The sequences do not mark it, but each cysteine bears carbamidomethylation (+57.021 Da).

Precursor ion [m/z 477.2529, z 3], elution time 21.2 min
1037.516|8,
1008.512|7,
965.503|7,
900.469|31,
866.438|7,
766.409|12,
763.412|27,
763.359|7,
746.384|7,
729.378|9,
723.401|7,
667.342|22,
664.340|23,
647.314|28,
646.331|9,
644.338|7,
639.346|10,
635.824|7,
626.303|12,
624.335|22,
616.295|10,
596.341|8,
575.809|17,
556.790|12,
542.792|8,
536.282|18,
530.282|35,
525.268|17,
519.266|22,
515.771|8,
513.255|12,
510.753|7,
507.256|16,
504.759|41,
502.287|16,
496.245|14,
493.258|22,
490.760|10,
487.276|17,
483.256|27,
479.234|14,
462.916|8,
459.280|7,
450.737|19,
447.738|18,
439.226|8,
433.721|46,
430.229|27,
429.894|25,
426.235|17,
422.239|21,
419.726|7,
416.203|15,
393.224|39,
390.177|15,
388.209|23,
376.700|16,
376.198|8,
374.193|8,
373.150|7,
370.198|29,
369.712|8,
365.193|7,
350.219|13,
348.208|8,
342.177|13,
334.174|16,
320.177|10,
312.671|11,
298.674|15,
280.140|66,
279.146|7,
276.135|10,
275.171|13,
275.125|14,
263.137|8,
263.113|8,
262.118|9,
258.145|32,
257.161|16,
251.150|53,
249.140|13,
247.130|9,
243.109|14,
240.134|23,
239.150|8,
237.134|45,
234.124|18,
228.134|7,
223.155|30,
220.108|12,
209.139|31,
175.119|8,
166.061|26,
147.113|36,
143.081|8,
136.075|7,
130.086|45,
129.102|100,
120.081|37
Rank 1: (+43.01)-VHLHHVQNFQK (prob. 0.99)
Molecular formula: C64H96N22O16
Precursor error: -0.4 ppm
Matched intensity: 55%
Bond coverage: 10 of 10
Order taken from the database: none
Peaks accounted for:
120.08  immonium F
129.10  y1-H2O
130.09  y1-NH3
143.08  b1
147.11  y1
257.16  y2-H2O
258.15  y2-NH3
275.17  y2
280.14  b2
334.17  b5++
342.18  int(VQN)
365.19  int(HVQ)
374.19  int(HHV)
388.21  int(HLH)
390.18  int(QNF)
393.22  b3
422.24  y3
429.89  y10+++
430.23  y10+++ isotope
439.23  b7-NH3++
447.74  b7++
450.74  y7++
479.23  int(HVQN)
487.28  int(LHHV)
496.25  b8-NH3++
502.29  a4
504.76  b8++
510.75  y8-NH3++
519.27  y8++
525.27  int(HLHH)
530.28  b4
536.28  y4
575.81  y9++
635.82  y10-NH3++
639.35  a5
644.34  y10++
647.31  y5-NH3
664.34  y5
667.34  b5
746.38  y6-NH3
763.41  y6
766.41  b6
900.47  y7
1008.51  b8

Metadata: Biological source: Homo sapiens. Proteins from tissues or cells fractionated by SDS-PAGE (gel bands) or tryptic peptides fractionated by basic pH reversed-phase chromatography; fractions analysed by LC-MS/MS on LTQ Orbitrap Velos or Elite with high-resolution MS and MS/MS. Experimental condition: clinical group: histologically normal; time: fetal; material: testis; extract: basic reversed-phase peptide fractionation; method: basic reversed-phase fractionation, LTQ Orbitrap Elite; fraction: 05. The proteins were cleaved with trypsin. Spectra were acquired by HCD fragmentation.